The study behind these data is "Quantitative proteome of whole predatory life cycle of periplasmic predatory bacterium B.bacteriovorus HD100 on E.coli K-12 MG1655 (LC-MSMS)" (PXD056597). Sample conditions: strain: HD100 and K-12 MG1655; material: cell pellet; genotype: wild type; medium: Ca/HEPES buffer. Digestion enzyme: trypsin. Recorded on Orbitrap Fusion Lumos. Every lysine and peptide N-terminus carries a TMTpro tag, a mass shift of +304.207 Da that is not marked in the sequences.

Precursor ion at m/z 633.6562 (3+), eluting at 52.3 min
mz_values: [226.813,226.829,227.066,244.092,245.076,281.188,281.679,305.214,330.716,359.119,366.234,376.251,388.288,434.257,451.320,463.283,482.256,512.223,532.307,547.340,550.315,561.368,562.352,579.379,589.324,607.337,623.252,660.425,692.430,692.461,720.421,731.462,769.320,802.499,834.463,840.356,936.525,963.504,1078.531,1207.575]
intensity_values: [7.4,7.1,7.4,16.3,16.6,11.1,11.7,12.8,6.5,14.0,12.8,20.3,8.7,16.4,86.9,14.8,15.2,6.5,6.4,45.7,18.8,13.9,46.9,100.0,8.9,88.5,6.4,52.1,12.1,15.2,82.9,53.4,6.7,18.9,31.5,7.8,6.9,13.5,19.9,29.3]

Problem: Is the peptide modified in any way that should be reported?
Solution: No reportable modification.

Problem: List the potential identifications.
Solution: {"ELLAAQEAEQNNQH": "99%"}

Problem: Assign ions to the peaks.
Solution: {"tag ion": 305.214, "b1+": 434.257, "y4+": 512.223, "b2+": 547.340, "y5-NH3+": 623.252, "b3+": 660.425, "b4+": 731.462, "y6+": 769.320, "b5+": 802.499, "y7+": 840.356}
Looks chimeric with: ASSGLNEDEIQK, 3+, precursor 633.68. Ions: y1+ 451.320, b2+ 463.283, b3+ 550.315, y2+ 579.379, b4+ 607.337, y3+ 692.461, b5+ 720.421, b6+ 834.463, y5+ 936.525, b7+ 963.504, b8+ 1078.531, b9+ 1207.575